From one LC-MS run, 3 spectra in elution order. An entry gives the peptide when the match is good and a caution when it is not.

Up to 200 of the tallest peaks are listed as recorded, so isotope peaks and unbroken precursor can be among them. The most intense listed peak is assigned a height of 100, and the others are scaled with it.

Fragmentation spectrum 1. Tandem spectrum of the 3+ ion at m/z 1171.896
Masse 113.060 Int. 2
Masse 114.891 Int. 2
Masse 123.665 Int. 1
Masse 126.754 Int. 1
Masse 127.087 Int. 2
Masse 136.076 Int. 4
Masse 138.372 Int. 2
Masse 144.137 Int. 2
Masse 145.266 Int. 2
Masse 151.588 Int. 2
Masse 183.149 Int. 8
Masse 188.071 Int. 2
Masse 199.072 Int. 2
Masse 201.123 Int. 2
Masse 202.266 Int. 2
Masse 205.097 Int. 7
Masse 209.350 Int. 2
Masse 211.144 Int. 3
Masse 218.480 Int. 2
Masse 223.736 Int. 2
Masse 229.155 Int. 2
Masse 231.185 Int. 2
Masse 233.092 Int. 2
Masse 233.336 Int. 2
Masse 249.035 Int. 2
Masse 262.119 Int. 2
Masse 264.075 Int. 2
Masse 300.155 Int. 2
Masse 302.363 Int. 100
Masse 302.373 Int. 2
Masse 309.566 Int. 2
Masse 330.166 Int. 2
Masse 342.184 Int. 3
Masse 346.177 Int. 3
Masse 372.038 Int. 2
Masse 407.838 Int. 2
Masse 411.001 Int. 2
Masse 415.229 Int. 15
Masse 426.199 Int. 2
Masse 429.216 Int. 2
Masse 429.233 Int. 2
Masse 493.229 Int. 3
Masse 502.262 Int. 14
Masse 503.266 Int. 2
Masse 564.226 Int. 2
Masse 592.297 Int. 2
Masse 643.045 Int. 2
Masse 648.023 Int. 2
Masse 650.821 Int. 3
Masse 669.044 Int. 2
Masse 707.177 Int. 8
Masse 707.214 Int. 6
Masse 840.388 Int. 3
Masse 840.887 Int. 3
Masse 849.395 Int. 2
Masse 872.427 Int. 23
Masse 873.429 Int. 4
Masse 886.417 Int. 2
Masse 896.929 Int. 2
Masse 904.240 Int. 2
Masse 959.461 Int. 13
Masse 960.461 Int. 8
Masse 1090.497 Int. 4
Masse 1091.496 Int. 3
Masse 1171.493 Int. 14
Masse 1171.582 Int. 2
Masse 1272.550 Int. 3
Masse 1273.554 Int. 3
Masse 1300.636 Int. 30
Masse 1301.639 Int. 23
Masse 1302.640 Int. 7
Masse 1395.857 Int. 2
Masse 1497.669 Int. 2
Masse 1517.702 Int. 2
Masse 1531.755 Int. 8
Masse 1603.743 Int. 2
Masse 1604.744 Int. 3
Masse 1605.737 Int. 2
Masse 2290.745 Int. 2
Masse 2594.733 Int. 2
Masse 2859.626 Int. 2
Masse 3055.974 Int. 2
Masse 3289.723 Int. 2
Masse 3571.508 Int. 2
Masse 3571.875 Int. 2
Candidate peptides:
1. YSLEVADADGHNPQSLLVSSEPIMSPSWSPNGK isolated at M+1 (probable)
Formula: C153H234N40O53S | Theoretical neutral mass: 3511.6566 Da | Backbone bonds with an ion: 12 of 32
Peak identities:
imm(Y): 136.076
b2-H2O: 233.092
int EVA: 300.155
int SLE: 330.166
int PIM: 342.184
b3-H2O: 346.177
y4: 415.229
int PIMS: 429.216
int SLEV: 429.233
b4: 493.229
y5: 502.262
y5 iso1: 503.266
b5: 592.297
y12^2: 650.821
b16-H2O^2: 840.388
b16-H2O^2 iso1: 840.887
b8: 849.395
y8: 872.427
y8 iso1: 873.429
b17-H2O^2: 896.929
y9: 959.461
y9 iso1: 960.461
y10: 1090.497
y10 iso1: 1091.496
b12: 1272.550
b12 iso1: 1273.554
y12: 1300.636
y12 iso1: 1301.639
y12 iso2: 1302.640
b14: 1497.669
y15: 1603.743
y15 iso1: 1604.744
y15 iso2: 1605.737

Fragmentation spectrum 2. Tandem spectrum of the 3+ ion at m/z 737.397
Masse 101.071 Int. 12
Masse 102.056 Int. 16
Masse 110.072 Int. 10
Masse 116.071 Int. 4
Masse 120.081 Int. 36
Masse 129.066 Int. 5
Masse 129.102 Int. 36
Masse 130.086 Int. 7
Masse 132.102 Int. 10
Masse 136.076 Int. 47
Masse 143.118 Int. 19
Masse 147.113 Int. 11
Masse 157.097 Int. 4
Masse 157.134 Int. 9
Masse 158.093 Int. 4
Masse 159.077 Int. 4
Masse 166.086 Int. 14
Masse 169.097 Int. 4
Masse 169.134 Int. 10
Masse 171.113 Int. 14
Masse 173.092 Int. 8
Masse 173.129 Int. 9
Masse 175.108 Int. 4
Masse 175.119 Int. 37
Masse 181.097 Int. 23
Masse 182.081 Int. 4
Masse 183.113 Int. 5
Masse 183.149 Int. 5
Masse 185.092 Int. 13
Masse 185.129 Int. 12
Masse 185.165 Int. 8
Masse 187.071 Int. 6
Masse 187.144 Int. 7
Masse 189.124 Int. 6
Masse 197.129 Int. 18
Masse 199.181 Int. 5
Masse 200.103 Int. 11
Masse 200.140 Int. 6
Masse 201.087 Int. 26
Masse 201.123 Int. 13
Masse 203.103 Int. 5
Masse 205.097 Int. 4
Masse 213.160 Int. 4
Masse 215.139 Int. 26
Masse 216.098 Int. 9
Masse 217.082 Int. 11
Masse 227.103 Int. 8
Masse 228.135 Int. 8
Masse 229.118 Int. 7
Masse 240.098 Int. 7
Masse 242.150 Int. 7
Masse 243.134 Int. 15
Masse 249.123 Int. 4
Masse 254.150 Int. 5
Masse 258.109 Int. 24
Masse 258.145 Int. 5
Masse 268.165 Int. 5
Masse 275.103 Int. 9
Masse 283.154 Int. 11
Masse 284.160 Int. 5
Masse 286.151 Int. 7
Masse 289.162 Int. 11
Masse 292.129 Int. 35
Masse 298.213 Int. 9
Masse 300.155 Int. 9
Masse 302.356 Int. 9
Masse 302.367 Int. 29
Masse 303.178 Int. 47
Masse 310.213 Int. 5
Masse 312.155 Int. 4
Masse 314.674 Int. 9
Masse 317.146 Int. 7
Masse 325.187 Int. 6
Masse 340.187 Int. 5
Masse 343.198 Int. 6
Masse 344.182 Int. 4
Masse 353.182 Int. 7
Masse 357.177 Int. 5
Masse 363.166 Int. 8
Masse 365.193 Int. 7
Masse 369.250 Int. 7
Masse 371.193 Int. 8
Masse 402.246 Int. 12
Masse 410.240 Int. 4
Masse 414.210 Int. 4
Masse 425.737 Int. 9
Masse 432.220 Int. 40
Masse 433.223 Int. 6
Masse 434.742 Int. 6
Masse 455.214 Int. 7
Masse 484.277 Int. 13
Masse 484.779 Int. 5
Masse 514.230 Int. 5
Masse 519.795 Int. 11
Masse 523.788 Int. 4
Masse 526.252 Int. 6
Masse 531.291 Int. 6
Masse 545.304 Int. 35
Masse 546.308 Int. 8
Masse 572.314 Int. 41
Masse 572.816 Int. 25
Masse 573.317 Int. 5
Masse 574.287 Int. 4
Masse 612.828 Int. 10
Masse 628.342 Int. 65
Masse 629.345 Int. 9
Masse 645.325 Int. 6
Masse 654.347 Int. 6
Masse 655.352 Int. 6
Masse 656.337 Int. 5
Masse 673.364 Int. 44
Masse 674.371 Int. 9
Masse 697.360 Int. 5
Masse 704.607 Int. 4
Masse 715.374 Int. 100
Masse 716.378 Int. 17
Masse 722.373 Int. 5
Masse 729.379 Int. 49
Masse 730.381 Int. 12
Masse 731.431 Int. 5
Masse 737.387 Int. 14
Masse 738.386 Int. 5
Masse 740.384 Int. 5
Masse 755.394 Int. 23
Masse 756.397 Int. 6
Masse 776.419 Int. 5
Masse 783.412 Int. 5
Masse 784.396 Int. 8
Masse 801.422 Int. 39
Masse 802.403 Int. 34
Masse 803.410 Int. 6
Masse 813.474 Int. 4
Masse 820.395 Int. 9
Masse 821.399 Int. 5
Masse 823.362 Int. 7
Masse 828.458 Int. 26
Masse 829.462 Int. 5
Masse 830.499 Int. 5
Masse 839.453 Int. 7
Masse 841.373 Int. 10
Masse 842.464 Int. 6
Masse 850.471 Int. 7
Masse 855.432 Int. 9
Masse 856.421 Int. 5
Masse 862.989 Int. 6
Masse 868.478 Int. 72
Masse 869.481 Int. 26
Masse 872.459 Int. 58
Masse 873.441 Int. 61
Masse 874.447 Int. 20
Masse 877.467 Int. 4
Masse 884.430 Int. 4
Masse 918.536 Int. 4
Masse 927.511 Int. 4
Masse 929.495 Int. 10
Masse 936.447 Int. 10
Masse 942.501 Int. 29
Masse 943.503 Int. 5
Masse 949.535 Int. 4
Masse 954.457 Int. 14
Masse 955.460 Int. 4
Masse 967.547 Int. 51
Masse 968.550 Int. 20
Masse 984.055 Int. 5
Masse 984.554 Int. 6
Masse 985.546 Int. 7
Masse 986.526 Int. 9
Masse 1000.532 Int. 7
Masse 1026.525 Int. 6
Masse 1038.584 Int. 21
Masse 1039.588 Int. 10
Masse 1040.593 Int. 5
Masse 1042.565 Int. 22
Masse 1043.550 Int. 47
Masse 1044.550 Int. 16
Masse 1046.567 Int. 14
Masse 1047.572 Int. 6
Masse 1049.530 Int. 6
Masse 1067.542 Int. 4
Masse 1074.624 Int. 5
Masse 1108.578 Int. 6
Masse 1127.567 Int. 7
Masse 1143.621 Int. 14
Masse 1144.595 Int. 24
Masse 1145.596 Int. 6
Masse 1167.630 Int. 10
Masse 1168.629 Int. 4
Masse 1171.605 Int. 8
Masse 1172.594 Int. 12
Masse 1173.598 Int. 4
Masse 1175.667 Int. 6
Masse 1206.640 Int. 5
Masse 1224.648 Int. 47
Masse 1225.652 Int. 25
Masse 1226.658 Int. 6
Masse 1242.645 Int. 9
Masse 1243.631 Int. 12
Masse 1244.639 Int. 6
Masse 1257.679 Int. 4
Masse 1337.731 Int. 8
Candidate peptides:
1. KPELDATLVAEGIAQ(deam)QLEQR (uncertain)
2. KPELDATLVAEGIAQQLEQR isolated at M+1 (uncertain)
Peak identities for the first candidate:
imm(Q): 101.071
imm(E): 102.056
y1-NH3: 158.093
b3-H2O^2: 169.097
y1: 175.119
int AEG-H2O: 240.098
int GIA: 242.150
int AEG: 258.109
b5-H2O^2: 283.154
y2-NH3: 286.151
int LDA: 300.155
y2: 303.178
int PEL: 340.187
int VAEG: 357.177
int Q(deam)QL: 371.193
y3-H2O: 414.210
b8-H2O^2: 425.737
y3: 432.220
y3 iso1: 433.223
b8^2: 434.742
int PELD: 455.214
b9^2: 484.277
b9^2 iso1: 484.779
b10^2: 519.795
int PELDA: 526.252
y4: 545.304
y4 iso1: 546.308
b12^2: 612.828
b6: 654.347
y5-NH3: 656.337
y5: 673.364
y5 iso1: 674.371
b7: 755.394
b7 iso1: 756.397
y6-H2O: 784.396
y6: 802.403
y6 iso1: 803.410
b8-H2O: 850.471
y7-H2O: 855.432
y7-NH3: 856.421
b8: 868.478
b8 iso1: 869.481
y7: 873.441
y7 iso1: 874.447
b9-H2O: 949.535
b9: 967.547
b9 iso1: 968.550
y8: 986.526
y9-NH3: 1026.525
b10: 1038.584
b10 iso1: 1039.588
b10 iso2: 1040.593
y9: 1043.550
y9 iso1: 1044.550
b11: 1167.630
b11 iso1: 1168.629
y10: 1172.594
y10 iso1: 1173.598
b12-H2O: 1206.640
b12: 1224.648
b12 iso1: 1225.652
b12 iso2: 1226.658
y11: 1243.631
y11 iso1: 1244.639
b13: 1337.731

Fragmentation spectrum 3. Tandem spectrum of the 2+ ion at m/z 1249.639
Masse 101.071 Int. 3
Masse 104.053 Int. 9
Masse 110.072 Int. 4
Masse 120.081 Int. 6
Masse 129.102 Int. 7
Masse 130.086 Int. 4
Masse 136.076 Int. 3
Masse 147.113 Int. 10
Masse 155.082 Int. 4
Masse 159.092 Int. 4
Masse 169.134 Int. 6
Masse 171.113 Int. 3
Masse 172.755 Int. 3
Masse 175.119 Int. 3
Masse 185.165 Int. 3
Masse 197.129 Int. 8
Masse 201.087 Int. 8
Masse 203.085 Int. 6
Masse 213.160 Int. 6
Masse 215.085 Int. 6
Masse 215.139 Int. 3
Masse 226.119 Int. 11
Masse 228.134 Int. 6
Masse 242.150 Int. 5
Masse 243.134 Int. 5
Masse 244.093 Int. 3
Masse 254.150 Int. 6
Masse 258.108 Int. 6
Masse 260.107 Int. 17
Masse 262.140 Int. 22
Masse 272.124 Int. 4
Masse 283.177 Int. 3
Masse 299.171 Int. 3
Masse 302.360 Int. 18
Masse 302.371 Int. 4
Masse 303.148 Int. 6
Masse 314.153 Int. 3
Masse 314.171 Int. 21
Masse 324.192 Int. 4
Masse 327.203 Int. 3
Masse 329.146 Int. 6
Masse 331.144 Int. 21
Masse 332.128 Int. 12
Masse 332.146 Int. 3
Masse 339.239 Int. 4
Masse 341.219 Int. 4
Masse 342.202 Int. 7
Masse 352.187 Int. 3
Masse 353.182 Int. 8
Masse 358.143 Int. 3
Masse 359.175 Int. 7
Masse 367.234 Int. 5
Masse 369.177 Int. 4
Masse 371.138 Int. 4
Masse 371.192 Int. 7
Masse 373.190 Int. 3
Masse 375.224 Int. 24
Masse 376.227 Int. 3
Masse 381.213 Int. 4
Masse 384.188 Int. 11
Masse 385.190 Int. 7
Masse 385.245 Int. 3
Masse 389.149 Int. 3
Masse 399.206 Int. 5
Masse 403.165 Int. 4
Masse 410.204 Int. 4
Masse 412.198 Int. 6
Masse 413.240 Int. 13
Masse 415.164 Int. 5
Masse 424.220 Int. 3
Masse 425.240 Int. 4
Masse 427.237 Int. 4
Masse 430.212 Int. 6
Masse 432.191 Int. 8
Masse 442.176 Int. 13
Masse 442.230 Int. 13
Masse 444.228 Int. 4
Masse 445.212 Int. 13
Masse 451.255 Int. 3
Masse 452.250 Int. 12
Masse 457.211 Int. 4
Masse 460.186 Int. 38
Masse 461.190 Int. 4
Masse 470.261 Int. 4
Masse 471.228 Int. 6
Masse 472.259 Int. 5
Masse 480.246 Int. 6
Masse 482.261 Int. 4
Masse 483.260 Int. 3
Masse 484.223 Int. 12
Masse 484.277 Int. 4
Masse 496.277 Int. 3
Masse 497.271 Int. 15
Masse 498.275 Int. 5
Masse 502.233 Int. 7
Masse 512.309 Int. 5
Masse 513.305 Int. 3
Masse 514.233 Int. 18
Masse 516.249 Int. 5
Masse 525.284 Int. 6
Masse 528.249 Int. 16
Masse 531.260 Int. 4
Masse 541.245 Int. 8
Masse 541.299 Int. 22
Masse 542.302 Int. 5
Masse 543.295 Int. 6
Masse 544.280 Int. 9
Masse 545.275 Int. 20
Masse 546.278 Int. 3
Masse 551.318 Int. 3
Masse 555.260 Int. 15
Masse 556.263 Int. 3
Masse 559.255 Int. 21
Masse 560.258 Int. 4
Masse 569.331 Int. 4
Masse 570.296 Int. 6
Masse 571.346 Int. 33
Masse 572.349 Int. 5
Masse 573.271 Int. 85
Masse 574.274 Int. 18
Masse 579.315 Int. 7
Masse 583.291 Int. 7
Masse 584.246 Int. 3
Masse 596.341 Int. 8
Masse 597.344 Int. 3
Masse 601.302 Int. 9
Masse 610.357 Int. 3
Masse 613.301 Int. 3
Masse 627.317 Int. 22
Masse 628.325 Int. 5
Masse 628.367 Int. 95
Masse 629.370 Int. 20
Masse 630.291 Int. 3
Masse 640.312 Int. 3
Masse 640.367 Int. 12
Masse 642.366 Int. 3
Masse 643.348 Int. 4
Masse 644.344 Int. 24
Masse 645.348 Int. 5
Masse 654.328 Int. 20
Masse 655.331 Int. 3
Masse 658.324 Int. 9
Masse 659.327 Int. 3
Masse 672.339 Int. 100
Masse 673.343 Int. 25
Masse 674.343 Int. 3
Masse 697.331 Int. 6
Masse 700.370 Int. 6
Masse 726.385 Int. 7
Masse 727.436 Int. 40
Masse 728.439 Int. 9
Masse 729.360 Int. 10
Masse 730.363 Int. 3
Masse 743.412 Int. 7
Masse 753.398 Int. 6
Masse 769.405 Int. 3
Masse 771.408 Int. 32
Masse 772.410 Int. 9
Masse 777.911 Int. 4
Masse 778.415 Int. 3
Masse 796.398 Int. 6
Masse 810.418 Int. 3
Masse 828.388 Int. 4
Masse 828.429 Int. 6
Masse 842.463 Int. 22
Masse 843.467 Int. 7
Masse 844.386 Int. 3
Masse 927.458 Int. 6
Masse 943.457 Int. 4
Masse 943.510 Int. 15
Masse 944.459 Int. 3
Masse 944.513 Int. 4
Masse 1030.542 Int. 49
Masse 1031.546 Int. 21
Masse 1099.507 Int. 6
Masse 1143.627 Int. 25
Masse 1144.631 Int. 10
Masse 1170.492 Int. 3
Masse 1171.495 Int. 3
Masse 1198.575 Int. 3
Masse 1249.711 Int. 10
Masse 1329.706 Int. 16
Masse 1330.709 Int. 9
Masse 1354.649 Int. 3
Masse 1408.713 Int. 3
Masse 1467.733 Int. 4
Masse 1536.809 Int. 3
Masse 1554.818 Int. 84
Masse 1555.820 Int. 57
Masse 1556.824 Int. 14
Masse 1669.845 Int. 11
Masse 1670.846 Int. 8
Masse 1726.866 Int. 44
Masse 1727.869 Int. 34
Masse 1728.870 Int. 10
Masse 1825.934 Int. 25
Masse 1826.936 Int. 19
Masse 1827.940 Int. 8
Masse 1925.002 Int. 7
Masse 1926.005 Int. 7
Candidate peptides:
1. GAMAELVVGDPQWLSTDVGPVIDK isolated at M+1 (secure)
Formula: C111H177N27O36S | Theoretical neutral mass: 2496.2570 Da | Backbone bonds with an ion: 19 of 23
Peak identities:
a2: 101.071
imm(M): 104.053
y1-H2O: 129.102
y1-NH3: 130.086
y1: 147.113
int GP: 155.082
imm(W): 159.092
int PV-CO: 169.134
int LV-CO: 185.165
int PV: 197.129
int AE: 201.087
int AM: 203.085
int LV: 213.160
int EL-CO: 215.139
int PQ: 226.119
int EL: 243.134
int VGP: 254.150
b3: 260.107
y2: 262.140
int VGD: 272.124
a4: 303.148
int AEL: 314.171
int ELV-H2O: 324.192
b4: 331.144
int MAE: 332.128
b4 iso1: 332.146
int ELV: 342.202
int GPVI: 367.234
int VGDP: 369.177
int VVGD: 371.192
y3: 375.224
y3 iso1: 376.227
int AMAE: 403.165
int PQW: 412.198
int AELV: 413.240
int PVID: 425.240
a5: 432.191
b5-H2O: 442.176
int MAEL: 445.212
b5: 460.186
b5 iso1: 461.190
int PQWL: 525.284
a6: 545.275
a6 iso1: 546.278
b6-H2O: 555.260
b6-H2O iso1: 556.263
y5: 571.346
y5 iso1: 572.349
b6: 573.271
b6 iso1: 574.274
y6-H2O: 610.357
y6: 628.367
y6 iso1: 629.370
a7: 644.344
a7 iso1: 645.348
b7-H2O: 654.328
b7-H2O iso1: 655.331
b7: 672.339
b7 iso1: 673.343
b7 iso2: 674.343
y7: 727.436
y7 iso1: 728.439
a8: 743.412
b8-H2O: 753.398
y14-NH3^2: 769.405
b8: 771.408
b8 iso1: 772.410
y14^2: 777.911
y14^2 iso1: 778.415
b9-H2O: 810.418
b9: 828.429
y8: 842.463
y8 iso1: 843.467
b10: 943.457
y9: 943.510
b10 iso1: 944.459
y9 iso1: 944.513
y10: 1030.542
y10 iso1: 1031.546
y11: 1143.627
y11 iso1: 1144.631
y12: 1329.706
y12 iso1: 1330.709
b13: 1354.649
b14: 1467.733
y14-H2O: 1536.809
y14: 1554.818
y14 iso1: 1555.820
y14 iso2: 1556.824
y15: 1669.845
y15 iso1: 1670.846
y16: 1726.866
y16 iso1: 1727.869
y16 iso2: 1728.870
y17: 1825.934
y17 iso1: 1826.936
y17 iso2: 1827.940
y18: 1925.002
y18 iso1: 1926.005

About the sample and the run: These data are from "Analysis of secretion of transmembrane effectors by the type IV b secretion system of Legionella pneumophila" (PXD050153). Organism: Legionella pneumophila. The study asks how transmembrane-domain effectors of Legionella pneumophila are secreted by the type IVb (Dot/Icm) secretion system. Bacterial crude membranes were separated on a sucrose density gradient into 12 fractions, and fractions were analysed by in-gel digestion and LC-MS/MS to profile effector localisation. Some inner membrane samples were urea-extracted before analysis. The digest was prepared with trypsin. The measurements used Q Exactive as the mass spectrometer and HCD for fragmentation.